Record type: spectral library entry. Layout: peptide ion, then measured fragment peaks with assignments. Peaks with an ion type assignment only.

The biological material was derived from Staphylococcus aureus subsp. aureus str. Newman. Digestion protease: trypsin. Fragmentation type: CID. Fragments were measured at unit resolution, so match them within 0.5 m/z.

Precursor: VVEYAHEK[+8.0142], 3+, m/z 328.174
  171.17 ... 161 [a_2+]
  199.16 ... 102 [b_2+]
  284.22 ... 24 [y_2+]
  310.29 ... 61 [b_3-H2O+]
  383.84 ... 1000 [y_6-H2O++]
  392.80 ... 501 [y_6++]
  442.37 ... 548 [y_7++]
  492.36 ... 21 [y_4+]
  655.46 ... 33 [y_5+]
Estimated confidence: 99%

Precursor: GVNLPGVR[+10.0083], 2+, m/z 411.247
  129.01 ... 55 [a_2+]
  157.00 ... 75 [b_2+]
  185.17 ... 21 [y_1+]
  271.13 ... 136 [b_3+]
  333.16 ... 212 [y_6++]
  356.22 ... 146 [a_4+]
  367.23 ... 24 [b_4-NH3+]
  384.22 ... 503 [b_4+]
  402.38 ... 329 [parent-H2O++]
  438.31 ... 1000 [y_4+]
  439.34 ... 11 [y_4+ M+1]
  551.32 ... 173 [y_5+]
  637.37 ... 24 [b_7+]
  648.46 ... 20 [y_6-NH3+]
  665.45 ... 593 [y_6+]
Estimated confidence: 99%

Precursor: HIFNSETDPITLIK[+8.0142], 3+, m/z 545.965
  415.10 ... 379 [b_7++]
  454.97 ... 497 [y_8++]
  519.79 ... 253 [y_9++]
  692.51 ... 847 [y_6+]
  728.41 ... 287 [b_6+]
  741.49 ... 1000 [b_13++]
  750.09 ... 193 [y_13++]
  807.61 ... 252 [y_7+]
  908.67 ... 346 [y_8+]
Estimated confidence: 95%

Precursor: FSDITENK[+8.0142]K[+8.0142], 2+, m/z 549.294
  207.11 ... 82 [a_2+]
  235.14 ... 44 [b_2+]
  332.14 ... 148 [b_3-H2O+]
  350.16 ... 266 [b_3+]
  405.35 ... 100 [y_3+]
  435.32 ... 134 [a_4+]
  475.73 ... 420 [y_8++]
  534.30 ... 172 [y_4+]
  540.10 ... 1000 [parent-H2O++]
  635.44 ... 650 [y_5+]
  748.52 ... 275 [y_6+]
  790.46 ... 65 [b_7-NH3+]
  863.59 ... 352 [y_7+]
  950.45 ... 139 [y_8+]
Estimated confidence: 99%

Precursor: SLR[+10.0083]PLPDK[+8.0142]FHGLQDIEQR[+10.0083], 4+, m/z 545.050
  313.21 ... 312 [y_2+]
  442.39 ... 1000 [y_3+]
  555.38 ... 301 [y_4+]
  577.46 ... 501 [b_5+]
  578.50 ... 147 [b_5+ M+1]
  605.40 ... 705 [b_10++]
  633.79 ... 354 [b_11++]
  670.45 ... 665 [y_5+]
  671.44 ... 120 [y_5+ M+1]
  690.35 ... 641 [b_12++]
  752.72 ... 185 [y_12++]
  754.73 ... 251 [b_13++]
  789.62 ... 242 [b_7+]
  798.55 ... 268 [y_6+]
  812.18 ... 924 [b_14++]
Estimated confidence: 99%

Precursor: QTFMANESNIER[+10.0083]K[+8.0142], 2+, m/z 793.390
  321.29 ... 48 [y_2+]
  450.30 ... 21 [y_3+]
  491.24 ... 37 [b_4-NH3+]
  539.88 ... 24 [y_9++]
  563.42 ... 43 [y_4+]
  677.58 ... 27 [y_5+]
  678.96 ... 83 [y_11++]
  729.54 ... 27 [y_12++]
  764.53 ... 98 [y_6+]
  784.69 ... 1000 [parent-H2O++]
  805.40 ... 27 [b_7-NH3+]
  893.71 ... 57 [y_7+]
  1007.64 ... 100 [y_8+]
  1061.71 ... 23 [y_9-NH3+]
  1078.75 ... 86 [y_9+]
  1079.67 ... 14 [y_9+ M+1]
  1119.65 ... 24 [b_10-NH3+]
  1209.79 ... 50 [y_10+]
  1248.64 ... 26 [b_11-NH3+]
  1356.90 ... 31 [y_11+]
Estimated confidence: 99%